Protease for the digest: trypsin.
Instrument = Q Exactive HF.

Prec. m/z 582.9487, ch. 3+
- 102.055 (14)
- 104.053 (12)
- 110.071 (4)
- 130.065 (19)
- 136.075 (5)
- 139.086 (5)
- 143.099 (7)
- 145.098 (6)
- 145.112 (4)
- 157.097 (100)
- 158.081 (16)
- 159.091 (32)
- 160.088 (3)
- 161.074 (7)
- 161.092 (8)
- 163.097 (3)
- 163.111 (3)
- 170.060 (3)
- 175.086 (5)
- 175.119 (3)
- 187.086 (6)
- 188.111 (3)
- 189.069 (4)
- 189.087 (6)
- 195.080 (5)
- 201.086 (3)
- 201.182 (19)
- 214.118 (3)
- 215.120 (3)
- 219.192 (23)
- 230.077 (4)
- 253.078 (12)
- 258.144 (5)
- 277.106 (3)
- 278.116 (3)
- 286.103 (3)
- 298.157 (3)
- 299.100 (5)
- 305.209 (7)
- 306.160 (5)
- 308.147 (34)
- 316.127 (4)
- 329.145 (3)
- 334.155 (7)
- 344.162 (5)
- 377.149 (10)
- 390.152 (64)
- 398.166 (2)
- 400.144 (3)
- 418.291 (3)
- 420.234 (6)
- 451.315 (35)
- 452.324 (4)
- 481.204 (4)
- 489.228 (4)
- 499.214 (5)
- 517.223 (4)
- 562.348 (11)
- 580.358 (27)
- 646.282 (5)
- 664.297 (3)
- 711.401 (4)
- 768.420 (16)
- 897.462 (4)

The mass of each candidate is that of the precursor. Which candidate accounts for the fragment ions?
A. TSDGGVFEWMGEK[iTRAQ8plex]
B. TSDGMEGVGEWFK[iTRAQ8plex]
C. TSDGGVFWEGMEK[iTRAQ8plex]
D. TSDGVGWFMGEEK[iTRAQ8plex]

The answer is C, TSDGGVFWEGMEK[iTRAQ8plex].

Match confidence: 0.99
Ion assignments: 451.315 y1+, 580.358 y2+, 711.401 y3+, 768.420 y4+, 897.462 y5+, 189.087 b2+, 517.223 b6+, 664.297 b7+, 562.348 y2-H2O+, 286.103 b3-H2O+, 400.144 b5-H2O+, 499.214 b6-H2O+, 646.282 b7-H2O+, 161.092 a2+, 489.228 a6+, 214.118 internal-GGV, 230.077 internal-DGG, 329.145 internal-DGGV, 102.055 imm(E), 104.053 imm(M), 159.091 imm(W)